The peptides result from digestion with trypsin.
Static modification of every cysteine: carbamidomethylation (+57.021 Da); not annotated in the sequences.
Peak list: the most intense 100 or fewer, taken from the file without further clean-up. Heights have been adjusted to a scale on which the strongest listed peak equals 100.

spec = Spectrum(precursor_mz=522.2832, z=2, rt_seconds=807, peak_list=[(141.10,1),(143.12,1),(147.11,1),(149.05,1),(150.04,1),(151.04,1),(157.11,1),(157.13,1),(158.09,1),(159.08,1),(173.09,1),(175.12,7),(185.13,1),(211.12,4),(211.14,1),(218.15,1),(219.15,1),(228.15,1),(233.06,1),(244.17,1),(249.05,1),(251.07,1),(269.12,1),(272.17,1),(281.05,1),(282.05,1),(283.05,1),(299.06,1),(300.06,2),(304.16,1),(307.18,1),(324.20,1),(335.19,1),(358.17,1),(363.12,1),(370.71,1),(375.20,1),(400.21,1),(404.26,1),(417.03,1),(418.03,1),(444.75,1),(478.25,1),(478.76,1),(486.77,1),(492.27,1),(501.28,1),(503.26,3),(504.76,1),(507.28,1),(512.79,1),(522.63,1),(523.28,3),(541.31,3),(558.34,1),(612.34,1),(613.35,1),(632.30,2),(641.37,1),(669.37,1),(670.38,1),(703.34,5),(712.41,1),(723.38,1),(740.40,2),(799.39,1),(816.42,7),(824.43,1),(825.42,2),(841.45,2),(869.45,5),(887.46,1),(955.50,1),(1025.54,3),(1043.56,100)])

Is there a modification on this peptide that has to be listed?
No modifications to list.

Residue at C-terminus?
It is arginine (R).

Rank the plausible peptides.
1. ARLAEQAER (firm)

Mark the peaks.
[(157.11, "y1-H2O"), (158.09, "y1-NH3"), (175.12, "y1"), (211.12, "b2-NH3"), (228.15, "b2"), (304.16, "y2"), (324.20, "b3-NH3"), (335.19, "b6++"), (358.17, "y3-NH3"), (370.71, "b7++"), (375.20, "y3"), (478.25, "y8-NH3++"), (503.26, "y4"), (541.31, "b5"), (632.30, "y5"), (669.37, "b6"), (703.34, "y6"), (712.41, "a7"), (723.38, "b7-NH3"), (740.40, "b7"), (799.39, "y7-NH3"), (816.42, "y7"), (841.45, "a8"), (869.45, "b8"), (955.50, "y8-NH3"), (1043.56, "parent")]

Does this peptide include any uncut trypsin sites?
missed=1; after R2.

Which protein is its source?
14-3-3 protein eta (YWHAH, Q04917), residues 11 to 19; it is shared, with other genes numbering 1.

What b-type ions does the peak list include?
b2, b5, b6, b7 and b8.